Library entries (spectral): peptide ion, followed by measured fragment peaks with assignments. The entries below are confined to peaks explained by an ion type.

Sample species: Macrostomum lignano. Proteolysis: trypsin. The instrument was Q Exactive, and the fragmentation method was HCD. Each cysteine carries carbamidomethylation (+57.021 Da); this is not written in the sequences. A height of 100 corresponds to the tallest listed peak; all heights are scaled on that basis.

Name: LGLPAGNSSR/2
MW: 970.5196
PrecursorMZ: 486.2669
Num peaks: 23
112.09 4 immonium R-NH3
141.10 48 int(PA-CO)
143.12 16 a2
158.09 18 y1-NH3
169.10 26 int(PA)
171.11 32 b2
175.12 44 y1
183.15 25 int(LP-CO)
211.14 22 int(LP)
226.12 9 int(PAG)
262.15 5 y2
268.16 6 int(GLP)
339.20 4 int(GLPA)
344.67 100 y7++
349.18 6 y3
401.21 4 y8++
503.22 5 y5-NH3
520.25 56 y5
591.28 66 y6
670.33 6 y7-H2O
671.31 6 y7-NH3
688.34 97 y7
858.44 7 y9
P(correct): 99%

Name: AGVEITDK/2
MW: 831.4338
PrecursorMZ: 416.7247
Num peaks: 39
101.07 23 a2
102.06 9 immonium E
129.07 32 b2
129.10 90 y1-H2O
130.09 24 y1-NH3
147.11 48 y1
157.10 29 int(GV)
187.14 4 int(IT-CO)
189.09 4 int(TD-CO)
197.13 12 int(IT-H2O)
200.14 3 a3
201.12 23 int(VE-CO)
215.14 22 int(IT)
217.08 9 int(TD)
225.12 6 int(EI-H2O)
228.13 17 b3
229.12 26 int(VE)
243.13 13 int(EI)
244.13 9 y2-H2O
245.11 3 y2-NH3
262.14 57 y2
286.14 19 int(GVE)
312.15 4 int(ITD-H2O)
329.18 3 a4
330.17 3 int(ITD)
342.20 3 int(VEI)
344.18 3 y6-NH3++
345.18 10 y3-H2O
357.18 6 b4
363.19 100 y3
399.22 4 int(GVEI)
458.26 7 y4-H2O
459.21 4 int(EITD)
476.27 62 y4
587.30 39 y5-H2O
605.31 88 y5
704.38 20 y6
743.39 5 y7-H2O
761.40 47 y7
P(correct): 99%

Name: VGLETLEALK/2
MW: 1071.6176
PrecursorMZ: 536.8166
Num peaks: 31
102.06 18 immonium E
129.10 100 a2
130.09 32 y1-NH3
143.12 66 int(GL-CO)
147.11 49 y1
157.10 56 b2
157.13 13 int(AL-CO)
171.11 41 int(GL)
185.13 9 int(AL)
187.14 24 int(TL-CO)
201.09 14 int(EA)
215.14 59 int(TL)
242.19 14 a3
243.13 34 int(LE)
260.20 40 y2
270.18 27 b3
300.16 9 int(GLE)
314.17 25 int(LEA)
326.17 30 int(LET-H2O)
331.23 58 y3
344.18 25 int(LET)
415.22 25 int(TLEA)
442.27 11 y4-H2O
460.28 34 y4
573.36 22 y5
674.41 88 y6
785.44 32 y7-H2O
803.45 96 y7
916.53 22 y8
955.54 13 y9-H2O
973.56 93 y9
P(correct): 99%

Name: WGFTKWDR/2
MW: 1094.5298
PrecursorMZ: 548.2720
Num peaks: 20
120.08 60 immonium F
158.09 3 y1-NH3
159.09 100 immonium W
175.12 53 y1
230.15 7 int(TK)
244.11 23 b2
290.15 9 y2
302.15 6 b5-NH3++
344.18 4 y5-H2O++
353.19 4 y5++
426.72 7 y6++
446.23 4 y7-H2O++
455.23 10 y7++
459.20 3 y3-NH3
476.23 31 y3
539.76 3 precursor-NH3++
604.32 17 y4
705.37 24 y5
852.44 14 y6
909.46 37 y7
P(correct): 99%

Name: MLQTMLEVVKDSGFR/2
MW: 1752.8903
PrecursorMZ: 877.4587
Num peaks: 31
101.07 54 immonium Q
102.06 12 immonium E
104.05 18 immonium M
120.08 87 immonium F
175.12 36 y1
201.12 15 int(EV-CO)
212.10 31 int(QT-H2O)
217.14 100 a2
229.12 13 int(EV)
230.11 22 int(QT)
242.15 28 int(LQ)
245.13 34 b2
331.16 15 int(KDS)
373.19 35 b3
456.23 27 b4-H2O
457.21 15 b4-NH3
466.24 75 y4
474.24 26 b4
581.26 16 y5
587.27 15 b5-H2O
691.36 15 y12++
709.37 37 y6
746.39 15 y13-H2O++
746.88 16 y13-NH3++
755.39 12 y13++
808.43 39 y7
907.51 34 y8
1036.54 44 y9
1149.62 42 y10
1280.67 14 y11
1381.71 28 y12
P(correct): 90%

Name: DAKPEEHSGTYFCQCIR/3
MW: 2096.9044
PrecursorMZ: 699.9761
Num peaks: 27
101.07 6 immonium Q
110.07 100 immonium H
120.08 30 immonium F
133.04 8 immonium C(cam)
136.08 46 immonium Y
159.08 31 a2
175.12 51 y1
187.07 6 b2
288.20 10 y2
297.16 10 b3-H2O
356.15 20 int(PEE)
404.19 10 b7++
448.23 16 y3
493.20 14 int(PEEH)
517.73 10 b10-H2O++
576.29 18 y4
580.24 8 int(PEEHS)
670.31 7 b6
705.81 6 y11-H2O++
736.32 31 y5
883.39 29 y6
892.38 12 y14++
892.88 20 y14++ isotope
1046.46 12 y7
1147.51 6 y8
1204.52 13 y9
1291.57 12 y10
P(correct): 99%